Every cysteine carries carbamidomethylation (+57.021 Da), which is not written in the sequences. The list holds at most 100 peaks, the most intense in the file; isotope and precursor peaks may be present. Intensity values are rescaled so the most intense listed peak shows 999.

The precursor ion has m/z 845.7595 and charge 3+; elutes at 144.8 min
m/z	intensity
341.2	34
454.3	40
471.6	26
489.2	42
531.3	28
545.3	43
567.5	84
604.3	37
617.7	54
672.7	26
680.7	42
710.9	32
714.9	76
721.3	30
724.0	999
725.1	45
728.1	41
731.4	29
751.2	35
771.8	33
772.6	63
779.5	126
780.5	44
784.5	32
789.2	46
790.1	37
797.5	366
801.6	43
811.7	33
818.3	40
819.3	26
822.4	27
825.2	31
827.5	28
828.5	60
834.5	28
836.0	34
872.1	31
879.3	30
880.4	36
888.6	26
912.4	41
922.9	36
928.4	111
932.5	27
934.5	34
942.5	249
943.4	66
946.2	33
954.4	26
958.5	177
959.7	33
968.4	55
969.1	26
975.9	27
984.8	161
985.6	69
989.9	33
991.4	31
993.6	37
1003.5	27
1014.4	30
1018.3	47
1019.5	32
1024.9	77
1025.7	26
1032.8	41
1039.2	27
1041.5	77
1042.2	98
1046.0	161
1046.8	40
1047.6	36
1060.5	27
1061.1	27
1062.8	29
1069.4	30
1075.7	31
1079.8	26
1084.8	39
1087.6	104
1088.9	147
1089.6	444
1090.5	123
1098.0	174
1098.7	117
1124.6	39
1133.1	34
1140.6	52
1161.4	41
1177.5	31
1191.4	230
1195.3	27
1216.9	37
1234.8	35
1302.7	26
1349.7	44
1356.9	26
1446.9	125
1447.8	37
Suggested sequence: K(+8)GDVEEIYFPDFEDYILLWK(+8) - firm
Modifications: a heavy SILAC label on K1 and a heavy SILAC label on K20 | Mass error: -1.0 ppm | Share of listed intensity explained: 53% | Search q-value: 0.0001 | Source protein: Uncharacterized N-acetyltransferase SAV1176 (SAV1176, Q931T2) | Residues: 65-84 | Organism: Staphylococcus aureus | Stretches of unproven order: K1-I7, D14-Y15, W19-K20
Explained peaks:
341.2 y2
454.3 y3
567.5 y4
724.0 y11 2+
779.5 b7
797.5 y12 2+
928.4 b15 2+
942.5 b8
943.4 b8 isotope
958.5 y7
959.7 y7 isotope
984.8 b16 2+
1087.6 y8
1089.6 b9
1090.5 b9 isotope
1098.0 b18 2+
1191.4 b19 2+ or y19-H2O 2+
1234.8 y9
1349.7 y10
1446.9 y11
1447.8 y11 isotope

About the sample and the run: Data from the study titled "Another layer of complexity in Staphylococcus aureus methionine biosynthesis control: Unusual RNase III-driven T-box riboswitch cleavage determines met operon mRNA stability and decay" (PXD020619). The sample was prepared from Staphylococcus aureus subsp. aureus str. Newman. The peptides result from digestion with trypsin. Peptide fragmentation: CID. The fragment scans are low resolution (about ±0.5 m/z).